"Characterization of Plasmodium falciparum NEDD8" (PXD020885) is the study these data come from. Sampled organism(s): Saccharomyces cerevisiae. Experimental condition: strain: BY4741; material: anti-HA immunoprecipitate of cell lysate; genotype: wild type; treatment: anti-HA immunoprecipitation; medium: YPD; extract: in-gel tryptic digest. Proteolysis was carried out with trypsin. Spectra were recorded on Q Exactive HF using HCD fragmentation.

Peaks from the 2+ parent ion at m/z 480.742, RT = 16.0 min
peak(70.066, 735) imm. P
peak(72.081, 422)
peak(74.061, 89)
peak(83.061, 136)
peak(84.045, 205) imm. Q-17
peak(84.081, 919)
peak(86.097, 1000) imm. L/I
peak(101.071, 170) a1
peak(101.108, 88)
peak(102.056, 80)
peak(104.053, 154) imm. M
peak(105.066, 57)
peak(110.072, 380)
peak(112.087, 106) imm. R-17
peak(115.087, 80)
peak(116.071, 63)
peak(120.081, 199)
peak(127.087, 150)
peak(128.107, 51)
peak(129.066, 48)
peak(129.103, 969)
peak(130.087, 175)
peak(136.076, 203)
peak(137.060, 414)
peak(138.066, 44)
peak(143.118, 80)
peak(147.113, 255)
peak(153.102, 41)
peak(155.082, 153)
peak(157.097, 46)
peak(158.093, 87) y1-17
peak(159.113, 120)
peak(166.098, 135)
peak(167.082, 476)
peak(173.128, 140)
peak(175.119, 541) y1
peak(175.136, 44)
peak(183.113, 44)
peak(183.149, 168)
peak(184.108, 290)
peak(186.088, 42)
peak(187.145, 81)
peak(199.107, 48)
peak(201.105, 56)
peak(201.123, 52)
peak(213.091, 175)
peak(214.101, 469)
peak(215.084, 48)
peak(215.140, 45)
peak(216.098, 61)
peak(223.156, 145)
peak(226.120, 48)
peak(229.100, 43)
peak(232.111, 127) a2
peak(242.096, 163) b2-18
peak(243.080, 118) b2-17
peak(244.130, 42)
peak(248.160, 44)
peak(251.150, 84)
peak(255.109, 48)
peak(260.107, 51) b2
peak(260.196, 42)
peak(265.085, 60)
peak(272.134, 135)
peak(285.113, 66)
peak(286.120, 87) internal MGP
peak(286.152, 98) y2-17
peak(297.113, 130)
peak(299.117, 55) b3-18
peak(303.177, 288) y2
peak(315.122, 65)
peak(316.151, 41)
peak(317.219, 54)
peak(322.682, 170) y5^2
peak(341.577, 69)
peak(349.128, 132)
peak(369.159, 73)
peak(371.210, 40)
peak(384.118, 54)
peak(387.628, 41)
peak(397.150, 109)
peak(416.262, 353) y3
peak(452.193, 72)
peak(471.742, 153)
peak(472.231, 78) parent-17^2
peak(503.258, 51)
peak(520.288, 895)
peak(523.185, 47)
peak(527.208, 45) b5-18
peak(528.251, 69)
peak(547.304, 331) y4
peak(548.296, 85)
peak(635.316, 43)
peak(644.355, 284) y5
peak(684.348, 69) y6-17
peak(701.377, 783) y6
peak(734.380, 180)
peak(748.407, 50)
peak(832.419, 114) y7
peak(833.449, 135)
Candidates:
- QMGPMIQR: 0.99
Molecular formula: C39H69N13O11S2 | Matched intensity: 36% | Source protein: Mitochondrial protein import protein MAS5 (YDJ1, P25491) | Position in protein: 173-180 | Order not fixed by the main ion series: none